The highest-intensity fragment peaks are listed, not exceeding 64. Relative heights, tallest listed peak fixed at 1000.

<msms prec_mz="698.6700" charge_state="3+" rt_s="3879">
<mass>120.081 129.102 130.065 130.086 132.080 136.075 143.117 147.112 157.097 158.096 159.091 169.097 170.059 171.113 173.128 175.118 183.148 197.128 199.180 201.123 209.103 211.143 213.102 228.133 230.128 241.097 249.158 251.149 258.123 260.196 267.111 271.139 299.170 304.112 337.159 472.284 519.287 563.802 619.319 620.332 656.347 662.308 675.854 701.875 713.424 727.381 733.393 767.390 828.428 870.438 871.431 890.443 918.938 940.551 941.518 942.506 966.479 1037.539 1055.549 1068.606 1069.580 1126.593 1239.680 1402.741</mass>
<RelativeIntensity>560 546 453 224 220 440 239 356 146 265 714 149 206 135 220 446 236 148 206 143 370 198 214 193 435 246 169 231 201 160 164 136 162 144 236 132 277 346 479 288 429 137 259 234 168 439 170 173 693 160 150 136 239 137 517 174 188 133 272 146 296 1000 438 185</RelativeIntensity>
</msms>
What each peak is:
175.118	y1
519.287	y5
656.347	y6
727.381	y7
828.428	y8
941.518	y9
1069.580	y10
1126.593	y11
563.802	y11^2
1239.680	y12
1402.741	y13
701.875	y13^2
767.390	y14^2
918.938	y17^2
258.123	b2
158.096	y1-NH3
230.128	a2
143.117	internal LG-CO
171.113	internal LG
209.103	internal AH
299.170	internal LGQ
304.112	internal SDT
136.075	immonium Y
159.091	immonium W
Putative IDs:
* WASDTMYLGQLTAHSSVAR [high]
PTMs: none; Calculated monoisotopic mass: 2093.0000 Da; Mass error: -5.7 ppm; Share of listed intensity explained: 50%; From protein: DNA-binding protein SMUBP-2 (IGHMBP2, P38935)

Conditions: The biological source of the sample is Homo sapiens. The sample: run type: fraction series; strain: HEK293; material: cells; dose: 1 mg peptide; fraction: 04. The protease here was trypsin. MS2 fragmentation method: HCD.